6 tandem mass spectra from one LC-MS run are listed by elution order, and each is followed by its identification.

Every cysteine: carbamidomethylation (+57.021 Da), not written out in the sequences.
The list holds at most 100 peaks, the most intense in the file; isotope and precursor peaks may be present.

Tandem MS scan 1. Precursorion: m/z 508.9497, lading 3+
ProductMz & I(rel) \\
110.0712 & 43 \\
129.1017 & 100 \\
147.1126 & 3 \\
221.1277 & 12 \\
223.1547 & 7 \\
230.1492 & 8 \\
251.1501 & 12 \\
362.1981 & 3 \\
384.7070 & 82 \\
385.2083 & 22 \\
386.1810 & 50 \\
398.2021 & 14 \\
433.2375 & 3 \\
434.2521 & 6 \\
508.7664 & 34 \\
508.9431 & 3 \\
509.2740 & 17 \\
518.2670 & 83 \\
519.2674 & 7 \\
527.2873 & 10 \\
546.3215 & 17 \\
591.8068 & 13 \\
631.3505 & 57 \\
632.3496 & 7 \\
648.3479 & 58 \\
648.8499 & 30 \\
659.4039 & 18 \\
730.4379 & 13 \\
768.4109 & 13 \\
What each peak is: y(1) +K at 147.1126 | y(4) +SGA at 362.1981 | y(5) +A at 433.2375 | y(6) +L at 546.3215 | y(7) +I at 659.4039 | y(8) +A at 730.4379 | y(9)^2+ +H at 434.2521 | y(11)^2+ +GE at 527.2873 | y(12)^2+ +E at 591.8068 | y(13)^2+ +L at 648.3479 | b(2) +TK at 230.1492 | b(7)^2+ at 398.2021 | y(1)-H2O at 129.1017 | immonium H at 110.0712 | y(13)^2+ iso1 at 648.8499
Best candidate: TKLEGEHAILASGAK
Probability correct: 99%
Lower-ranked matches: none found
Elemental formula: C66H113N19O22 | Monoisotopic mass: 1523.8308 Da

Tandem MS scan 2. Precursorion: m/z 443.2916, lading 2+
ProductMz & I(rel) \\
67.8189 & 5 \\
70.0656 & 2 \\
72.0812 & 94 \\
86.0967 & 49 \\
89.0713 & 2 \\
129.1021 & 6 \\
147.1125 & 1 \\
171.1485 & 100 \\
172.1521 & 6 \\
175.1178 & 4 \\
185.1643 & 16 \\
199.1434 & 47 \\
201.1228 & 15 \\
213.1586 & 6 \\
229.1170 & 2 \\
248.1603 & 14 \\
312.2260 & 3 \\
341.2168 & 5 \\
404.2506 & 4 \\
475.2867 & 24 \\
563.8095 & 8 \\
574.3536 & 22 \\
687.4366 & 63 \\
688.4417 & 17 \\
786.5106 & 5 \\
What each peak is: y(1) +K at 147.1125 | y(2) +T at 248.1603 | y(4) +GV at 404.2506 | y(5) +A at 475.2867 | y(6) +V at 574.3536 | y(7) +L at 687.4366 | y(8) +V at 786.5106 | b(2) +VV at 199.1434 | b(3) +L at 312.2260 | y(1)-H2O at 129.1021 | a(2) at 171.1485 | int. VL-CO at 185.1643 | int. VT at 201.1228 | int. VL at 213.1586 | int. LVAG at 341.2168 | immonium V at 72.0812 | immonium L/I at 86.0967 | a(2) iso1 at 172.1521 | y(7) iso1 at 688.4417
Best candidate: VVLVAGVTK
Probability correct: 99%
Lower-ranked matches: none found
Elemental formula: C41H76N10O11 | Monoisotopic mass: 884.5695 Da

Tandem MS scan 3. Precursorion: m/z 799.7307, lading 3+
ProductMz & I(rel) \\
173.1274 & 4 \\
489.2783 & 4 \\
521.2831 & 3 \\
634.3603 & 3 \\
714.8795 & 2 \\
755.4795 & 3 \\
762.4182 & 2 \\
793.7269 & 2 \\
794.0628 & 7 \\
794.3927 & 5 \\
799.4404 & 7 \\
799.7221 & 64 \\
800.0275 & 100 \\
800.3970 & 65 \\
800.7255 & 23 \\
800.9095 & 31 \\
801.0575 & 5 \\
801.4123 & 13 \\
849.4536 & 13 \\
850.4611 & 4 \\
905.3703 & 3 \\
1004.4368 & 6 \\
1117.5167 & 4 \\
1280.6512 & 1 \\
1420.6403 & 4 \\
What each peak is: y(4) at 521.2831 | y(5) +L at 634.3603 | y(6) +Q at 762.4182 | y(7) +S at 849.4536 | y(8)^2+ +K at 489.2783 | y(11) +TSD at 1280.6512 | b(8) at 905.3703 | b(9) +V at 1004.4368 | b(10) +L at 1117.5167 | b(13) +TSD at 1420.6403 | a(2) at 173.1274 | precursor-H2O^3+ at 793.7269 | precursor-NH3^3+ at 794.0628 | precursor^3+ at 799.7221 | precursor-NH3^3+ iso1 at 794.3927 | y(7) iso1 at 850.4611
Best candidate: SLESGRCDVLTSDKSQLFAQR
Probability correct: 90%
Lower-ranked matches: none found
Elemental formula: C99H165N31O36S | Monoisotopic mass: 2396.1754 Da

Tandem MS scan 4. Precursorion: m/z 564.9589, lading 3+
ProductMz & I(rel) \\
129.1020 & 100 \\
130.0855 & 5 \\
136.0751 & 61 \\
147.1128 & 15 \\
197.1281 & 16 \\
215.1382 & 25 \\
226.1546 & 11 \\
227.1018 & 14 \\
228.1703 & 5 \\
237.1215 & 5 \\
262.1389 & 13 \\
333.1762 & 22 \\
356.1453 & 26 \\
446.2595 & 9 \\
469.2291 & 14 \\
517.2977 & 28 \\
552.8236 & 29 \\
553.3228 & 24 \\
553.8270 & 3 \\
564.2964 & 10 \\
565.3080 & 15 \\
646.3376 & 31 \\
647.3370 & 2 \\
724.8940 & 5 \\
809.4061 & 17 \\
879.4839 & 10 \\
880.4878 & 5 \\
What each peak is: y(1) +K at 147.1128 | y(2) +D at 262.1389 | y(3) +A at 333.1762 | y(4) +L at 446.2595 | y(5) +A at 517.2977 | y(6) +E at 646.3376 | y(7) +Y at 809.4061 | b(2) +VK at 228.1703 | y(1)-H2O at 129.1020 | y(1)-NH3 at 130.0855 | int. KP at 226.1546 | int. PE at 227.1018 | int. PEE at 356.1453 | int. PEEL at 469.2291 | immonium Y at 136.0751 | y(6) iso1 at 647.3370
Best candidate: VKPEELSTYEALADK
Probability correct: 99%
Lower-ranked matches: none found
Elemental formula: C75H121N17O27 | Monoisotopic mass: 1691.8618 Da

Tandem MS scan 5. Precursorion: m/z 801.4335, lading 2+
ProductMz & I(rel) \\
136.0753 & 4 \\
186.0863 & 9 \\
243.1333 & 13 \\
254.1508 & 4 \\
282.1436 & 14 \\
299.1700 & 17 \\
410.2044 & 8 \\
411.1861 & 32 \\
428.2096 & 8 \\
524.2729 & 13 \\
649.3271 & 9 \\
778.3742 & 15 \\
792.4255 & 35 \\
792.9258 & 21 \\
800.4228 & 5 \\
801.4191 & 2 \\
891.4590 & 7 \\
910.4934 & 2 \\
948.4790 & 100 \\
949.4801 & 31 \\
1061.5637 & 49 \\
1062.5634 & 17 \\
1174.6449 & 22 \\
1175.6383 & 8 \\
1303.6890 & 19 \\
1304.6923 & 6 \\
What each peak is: y(5) at 649.3271 | y(6) +E at 778.3742 | y(7) +L at 891.4590 | y(8) +G at 948.4790 | y(9) +L at 1061.5637 | y(10) +L at 1174.6449 | y(11) +E at 1303.6890 | b(2) +QG at 186.0863 | b(3) +L at 299.1700 | b(4) +E at 428.2096 | b(3)-NH3 at 282.1436 | b(4)-H2O at 410.2044 | b(4)-NH3 at 411.1861 | b(5)-NH3 at 524.2729 | precursor-H2O^2+ at 792.4255 | int. LE at 243.1333 | precursor-H2O^2+ iso1 at 792.9258 | y(8) iso1 at 949.4801 | y(9) iso1 at 1062.5634 | y(10) iso1 at 1175.6383 | y(11) iso1 at 1304.6923
Best candidate: QGLELLGLETLERM
Probability correct: 99%
Lower-ranked matches: none found
Elemental formula: C69H120N18O23S | Monoisotopic mass: 1600.8494 Da

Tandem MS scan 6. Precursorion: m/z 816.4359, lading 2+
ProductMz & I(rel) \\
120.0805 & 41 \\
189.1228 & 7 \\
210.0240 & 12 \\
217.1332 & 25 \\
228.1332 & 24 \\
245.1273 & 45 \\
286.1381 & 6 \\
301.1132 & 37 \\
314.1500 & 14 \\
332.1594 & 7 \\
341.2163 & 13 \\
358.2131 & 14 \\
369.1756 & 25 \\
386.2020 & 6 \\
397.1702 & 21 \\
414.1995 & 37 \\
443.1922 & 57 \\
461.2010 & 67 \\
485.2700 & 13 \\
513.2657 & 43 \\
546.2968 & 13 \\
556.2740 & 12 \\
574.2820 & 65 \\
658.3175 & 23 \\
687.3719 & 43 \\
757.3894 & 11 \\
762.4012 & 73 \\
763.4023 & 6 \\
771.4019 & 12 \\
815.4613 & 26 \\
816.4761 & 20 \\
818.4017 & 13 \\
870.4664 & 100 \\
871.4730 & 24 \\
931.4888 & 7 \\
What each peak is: y(2) +LG at 189.1228 | y(7) at 762.4012 | b(3) +QGD at 301.1132 | b(4) +I at 414.1995 | b(5) +V at 513.2657 | b(7) +PF at 757.3894 | b(8) +I at 870.4664 | b(4)-NH3 at 397.1702 | a(4) at 386.2020 | a(5) at 485.2700 | int. PF-CO at 217.1332 | int. PF at 245.1273 | int. GDI at 286.1381 | int. PFS-H2O at 314.1500 | int. PFS at 332.1594 | int. PFI at 358.2131 | int. PFSE at 461.2010 | int. PFSEL at 574.2820 | int. PFSELL at 687.3719 | immonium F at 120.0805 | y(7) iso1 at 763.4023 | b(8) iso1 at 871.4730
Best candidate: QGDIVPFIPFSELLG
Probability correct: 90%
Lower-ranked matches: none found
Elemental formula: C78H118N16O22 | Monoisotopic mass: 1630.8607 Da

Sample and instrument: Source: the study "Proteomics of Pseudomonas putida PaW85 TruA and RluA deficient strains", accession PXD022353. The sample originates from Pseudomonas putida KT2440. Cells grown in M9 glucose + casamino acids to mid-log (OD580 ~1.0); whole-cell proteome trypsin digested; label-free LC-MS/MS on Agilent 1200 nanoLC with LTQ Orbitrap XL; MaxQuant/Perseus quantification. Sample details: strain: PaW85 (KT2440 isogenic); material: whole cells; genotype: rluA deletion; medium: M9 glucose + casamino acids; time: mid-log phase. Digestion of the proteins employed trypsin. Instrument: LTQ Orbitrap XL.